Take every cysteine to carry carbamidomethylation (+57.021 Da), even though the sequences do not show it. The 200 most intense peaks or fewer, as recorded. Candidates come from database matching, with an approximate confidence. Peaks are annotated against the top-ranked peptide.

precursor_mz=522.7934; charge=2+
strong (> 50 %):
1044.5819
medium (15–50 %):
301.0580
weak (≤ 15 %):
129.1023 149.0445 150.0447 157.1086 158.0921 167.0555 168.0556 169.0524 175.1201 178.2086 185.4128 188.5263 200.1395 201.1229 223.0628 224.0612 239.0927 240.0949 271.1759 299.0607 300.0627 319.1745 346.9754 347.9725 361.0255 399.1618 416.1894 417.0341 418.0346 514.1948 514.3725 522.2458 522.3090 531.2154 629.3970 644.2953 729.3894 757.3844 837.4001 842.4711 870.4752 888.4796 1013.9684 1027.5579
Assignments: [(175.1201, "y1"), (514.3725, "y4"), (629.3970, "y5"), (888.4796, "y8"), (416.1894, "b4"), (531.2154, "b5"), (644.2953, "b6"), (757.3844, "b7"), (870.4752, "b8"), (157.1086, "y1-H2O"), (158.0921, "y1-NH3"), (271.1759, "y2-NH3"), (399.1618, "b4-NH3"), (514.1948, "b5-NH3"), (729.3894, "a7"), (842.4711, "a8"), (1044.5819, "prec")]
What it could be:
1) RSGN[Deamidated]DLIIR - 0.98
Modified residues: deamidation on N4; Cleavages seen: 6 of 8; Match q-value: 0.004; Measured neutral mass: 1043.572 Da; Order not shown by the fragments: S2-N4

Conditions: Species in the dataset: Spodoptera frugiperda and Trichoplusia ni. Sample details: strain: High Five; material: cells; extract: tryptic peptides, high pH reversed-phase prefractionated; method: MaxQuant Andromeda peak list, HCD FTMS. enzyme=trypsin. The software merged each recognised isotope cluster into one peak at charge 1.